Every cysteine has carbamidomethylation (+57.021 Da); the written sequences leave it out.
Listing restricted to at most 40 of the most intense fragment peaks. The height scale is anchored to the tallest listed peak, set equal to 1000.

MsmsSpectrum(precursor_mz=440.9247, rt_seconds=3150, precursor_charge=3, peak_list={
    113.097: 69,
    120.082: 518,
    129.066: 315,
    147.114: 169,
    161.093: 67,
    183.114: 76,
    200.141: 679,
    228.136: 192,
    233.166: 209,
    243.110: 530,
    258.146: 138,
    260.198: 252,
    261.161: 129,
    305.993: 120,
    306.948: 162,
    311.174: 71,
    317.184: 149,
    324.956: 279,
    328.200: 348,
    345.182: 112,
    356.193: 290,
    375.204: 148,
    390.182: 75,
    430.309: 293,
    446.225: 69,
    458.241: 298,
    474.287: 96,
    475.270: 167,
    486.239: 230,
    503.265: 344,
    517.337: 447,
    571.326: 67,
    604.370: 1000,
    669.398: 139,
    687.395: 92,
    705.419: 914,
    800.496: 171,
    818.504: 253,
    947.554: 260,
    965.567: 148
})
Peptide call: GANIFLTSSGLIK
Conf.: confident
Competing matches: none found
Calculated monoisotopic mass: 1319.7449 Da; Mass error: +5.6 ppm; Share of listed intensity explained: 82%; Protein match: Mitogen-activated protein kinase kinase kinase 4 (MAP3K4, Q9Y6R4); Protein's organism: Homo sapiens; Observed mass: 1319.752 Da; Residues the ladder does not order: G1-A2, G10-L11
Fragment annotation: 120.082 is imm(F), 129.066 is b2, 147.114 is y1, 200.141 is int NI-CO, 228.136 is int NI, 233.166 is int IF-CO, 243.110 is b3, 258.146 is int SGL, 260.198 is y2, 261.161 is int IF, 328.200 is a4, 356.193 is b4, 375.204 is int NIF, 430.309 is y4, 474.287 is y9-H2O++, 475.270 is a5, 486.239 is b5-NH3, 503.265 is b5, 517.337 is y5, 604.370 is y6, 705.419 is y7, 800.496 is y8-H2O, 818.504 is y8, 947.554 is y9-H2O, 965.567 is y9

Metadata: The sample was obtained from Homo sapiens. Digestion was done with trypsin. The method of fragmentation was HCD.